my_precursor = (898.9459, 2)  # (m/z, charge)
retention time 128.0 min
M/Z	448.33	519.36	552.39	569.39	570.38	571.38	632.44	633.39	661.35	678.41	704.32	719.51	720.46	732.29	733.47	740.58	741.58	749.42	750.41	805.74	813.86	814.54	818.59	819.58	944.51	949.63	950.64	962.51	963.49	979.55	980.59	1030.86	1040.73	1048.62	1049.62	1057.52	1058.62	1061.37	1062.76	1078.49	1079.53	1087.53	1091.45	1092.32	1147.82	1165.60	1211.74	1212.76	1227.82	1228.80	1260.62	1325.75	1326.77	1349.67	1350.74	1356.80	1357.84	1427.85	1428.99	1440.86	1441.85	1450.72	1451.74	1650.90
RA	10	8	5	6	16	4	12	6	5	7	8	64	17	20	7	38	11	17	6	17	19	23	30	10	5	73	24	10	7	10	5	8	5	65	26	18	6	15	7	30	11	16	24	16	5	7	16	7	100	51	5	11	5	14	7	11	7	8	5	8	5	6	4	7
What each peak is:
y4	448.33
y5	519.36
b5-NH3	569.39
y6	632.44
y6 iso1	633.39
y7	719.51
y7 iso1	720.46
b6-NH3	732.29
b6-NH3 iso1	733.47
b6	749.42
b6 iso1	750.41
y14(2+)	813.86
y8	818.59
y8 iso1	819.58
y9	949.63
y9 iso1	950.64
b8-NH3	962.51
b8-NH3 iso1	963.49
b8	979.55
b8 iso1	980.59
y10	1048.62
y10 iso1	1049.62
b9	1078.49
b9 iso1	1079.53
b10	1165.60
y11	1211.74
y11 iso1	1212.76
b11-H2O	1260.62
y12	1325.75
y12 iso1	1326.77
b12	1349.67
b12 iso1	1350.74
y13	1440.86
y13 iso1	1441.85
b13	1450.72
b13 iso1	1451.74
b15	1650.90
Best candidate: AVWDNYVMVSLATAEK
Posterior probability: 99%
Lower-ranked matches: none
Mods: none
Chemical formula: C81H125N19O25S
Precursor mass error: -2.3 ppm
Matched intensity: 57%
Protein: Molybdopterin oxidoreductase (B9G79_10835, A0A1Z3N9A3)
Protein positions: 648-663
Neutral mass: 1795.877 Da

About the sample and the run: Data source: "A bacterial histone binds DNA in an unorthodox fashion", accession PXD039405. Sample details: organism: Bdellovibrio bacteriovorus; material: cells; extract: sucrose gradient top fraction (soluble cytosolic proteins); method: LTQ Orbitrap Velos, CID, 120 min stepped gradient. Digestion protease: trypsin. Fragmented using CID. Fragments were measured at unit resolution, so match them within 0.5 m/z.